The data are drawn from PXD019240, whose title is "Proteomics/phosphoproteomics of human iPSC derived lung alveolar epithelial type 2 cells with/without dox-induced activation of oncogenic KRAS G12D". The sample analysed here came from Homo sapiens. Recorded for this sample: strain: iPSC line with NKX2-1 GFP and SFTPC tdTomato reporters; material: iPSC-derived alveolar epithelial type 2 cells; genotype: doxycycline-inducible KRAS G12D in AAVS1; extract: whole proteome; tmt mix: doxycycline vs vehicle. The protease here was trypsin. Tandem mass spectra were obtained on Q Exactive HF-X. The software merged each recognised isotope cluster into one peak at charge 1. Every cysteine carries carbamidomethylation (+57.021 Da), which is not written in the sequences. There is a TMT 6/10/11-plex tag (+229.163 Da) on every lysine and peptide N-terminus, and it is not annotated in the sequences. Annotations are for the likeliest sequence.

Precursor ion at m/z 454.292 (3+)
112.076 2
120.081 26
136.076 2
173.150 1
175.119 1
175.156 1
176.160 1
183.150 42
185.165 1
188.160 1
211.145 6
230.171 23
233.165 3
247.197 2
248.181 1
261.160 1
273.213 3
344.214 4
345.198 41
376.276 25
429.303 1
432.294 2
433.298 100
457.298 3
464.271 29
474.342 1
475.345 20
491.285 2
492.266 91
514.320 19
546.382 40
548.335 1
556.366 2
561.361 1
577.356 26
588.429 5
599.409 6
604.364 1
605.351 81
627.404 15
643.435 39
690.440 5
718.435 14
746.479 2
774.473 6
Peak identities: {"immonium F": 120.081, "internal IP-CO": 183.150, "internal IP": 211.145, "whole tag": 230.171, "internal FL-CO": 233.165, "internal FL": 261.160, "b1": 345.198, "y1": 376.276, "y2": 433.298, "a2": 464.271, "b2": 492.266, "y3": 546.382, "a3": 577.356, "b3": 605.351, "y4": 643.435, "a4": 690.440, "b4": 718.435}
Candidate: DFLIPIGK (confidence 99%)
Modifications: only the fixed ones
Formula: C60[13C]8H111N11[15N]2O15
Monoisotopic mass: 1359.8532 Da
Explained intensity: 85%
Measured neutral mass: 1359.854 Da